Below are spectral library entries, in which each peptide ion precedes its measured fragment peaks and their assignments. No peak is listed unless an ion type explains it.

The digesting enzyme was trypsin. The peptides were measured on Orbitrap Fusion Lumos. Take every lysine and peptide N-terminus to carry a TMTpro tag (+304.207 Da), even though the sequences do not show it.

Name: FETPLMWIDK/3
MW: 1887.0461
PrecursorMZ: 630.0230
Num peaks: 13
159.091 50 immonium W
305.214 10 intact tag
451.319 100 y1
452.283 11 b1
566.346 87 y2
664.359 24 b3-H2O
679.430 41 y3
682.372 66 b3
865.513 15 y4
892.507 63 b5
995.561 6 a6
996.553 7 y5
1023.548 44 b6
Confidence in the match: 0.99

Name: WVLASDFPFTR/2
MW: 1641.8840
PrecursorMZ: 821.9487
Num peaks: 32
175.119 6 y1
217.133 2 internal FP-CO
245.128 3 internal FP
259.140 2 y2-NH3
305.214 6 intact tag
346.176 3 internal PFT
406.208 2 y3-NH3
463.298 11 a1
491.293 23 b1
503.260 8 y4-NH3
520.287 11 y4
562.368 3 a2
590.362 18 b2
649.346 4 y5-H2O
650.328 6 y5-NH3
667.355 100 y5
675.450 1 a3
703.446 11 b3
765.356 1 y6-NH3
774.483 6 b4
782.387 2 y6
812.939 3 precursor-H2O 2+
861.518 2 b5
869.413 4 y7
940.450 7 y8
958.535 2 b6-H2O
976.541 28 b6
1053.534 13 y9
1095.618 3 a7
1123.609 7 b7
1134.603 1 y10-H2O
1152.602 15 y10
Confidence in the match: 0.99

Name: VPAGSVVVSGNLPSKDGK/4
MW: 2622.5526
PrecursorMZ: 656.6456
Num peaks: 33
259.104 6 internal SGN
286.176 2 internal SVV
305.215 4 intact tag
358.172 3 internal VSGN
372.188 4 internal SGNL
376.288 5 a1
385.247 4 internal SVVV
404.283 45 b1
413.924 11 y6 3+
451.321 4 y1
508.341 17 y2
511.286 2 internal PAGSVV
528.339 6 y4 2+
571.853 8 y5 2+
572.371 7 b3
620.381 100 y6 2+
623.368 10 y3
629.395 9 b4
676.923 8 y7 2+
698.415 43 b5-H2O
716.426 47 b5
732.423 5 internal PSKD
733.943 6 y8 2+
762.454 22 y9 2+
805.970 30 y10 2+
815.494 42 b6
846.993 2 y11-NH3 2+
855.505 16 y11 2+
905.038 4 y12 2+
914.563 19 b7
1013.630 5 b8
1142.694 2 y5
1239.751 7 y6
Confidence in the match: 0.99

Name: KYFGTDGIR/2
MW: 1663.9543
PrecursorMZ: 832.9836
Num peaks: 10
175.119 22 y1
345.224 100 y3
689.382 7 b7 2+
737.517 15 b1
823.974 14 precursor-H2O 2+
824.471 20 precursor-NH3 2+
900.594 6 b2
928.454 10 y8
1320.738 31 b6
1490.830 11 b8
Confidence in the match: 0.90

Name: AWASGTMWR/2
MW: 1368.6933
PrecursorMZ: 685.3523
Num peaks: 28
175.118 73 y1
305.214 29 intact tag
344.171 55 y2-NH3
348.256 36 a1
361.197 22 y2
376.251 94 b1
475.210 20 y3-NH3
492.239 15 y3
534.335 14 a2
562.331 33 b2
593.284 6 y4
633.368 46 b3
650.308 20 y5
676.346 16 precursor-H2O 2+
720.313 12 y6-NH3
720.400 25 b4
737.337 32 y6
777.422 24 b5
791.349 8 y7-NH3
808.374 45 y7
850.468 14 a6
860.460 24 b6-H2O
878.467 65 b6
977.431 17 y8-NH3
981.514 11 a7
991.498 15 b7-H2O
994.453 100 y8
1009.510 35 b7
Confidence in the match: 0.99